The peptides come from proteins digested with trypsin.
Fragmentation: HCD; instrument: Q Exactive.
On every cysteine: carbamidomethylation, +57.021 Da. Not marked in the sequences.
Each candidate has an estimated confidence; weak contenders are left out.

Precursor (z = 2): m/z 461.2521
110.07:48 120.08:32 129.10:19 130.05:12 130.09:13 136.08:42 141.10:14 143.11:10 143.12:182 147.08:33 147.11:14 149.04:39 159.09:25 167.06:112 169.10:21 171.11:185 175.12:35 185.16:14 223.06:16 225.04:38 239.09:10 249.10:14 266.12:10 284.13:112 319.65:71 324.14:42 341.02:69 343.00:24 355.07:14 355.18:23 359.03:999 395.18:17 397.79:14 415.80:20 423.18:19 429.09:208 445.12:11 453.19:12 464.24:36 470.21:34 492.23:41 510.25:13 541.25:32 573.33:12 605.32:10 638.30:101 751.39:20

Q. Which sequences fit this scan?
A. AVLPAWHQ (99%)

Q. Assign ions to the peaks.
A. y1 (147.08) | y2 (284.13) | y3 (470.21) | y4 (541.25) | y5 (638.30) | y5++ (319.65) | y6 (751.39) | b2 (171.11) | y1-NH3 (130.05) | y2-H2O (266.12) | y3-NH3 (453.19) | a2 (143.12) | internal-PAW (355.18) | internal-AWH (395.18) | internal-PAWH (492.23) | immonium H (110.07) | immonium W (159.09)

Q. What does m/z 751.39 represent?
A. At m/z 751.39 the ion is y6, which denotes the last 6 residues (LPAWHQ), charge 1+.

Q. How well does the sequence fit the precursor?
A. Since the calculated m/z is 461.2507, the error works out to +3.0 ppm.

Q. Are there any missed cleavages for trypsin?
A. None.

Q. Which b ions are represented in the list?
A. b2.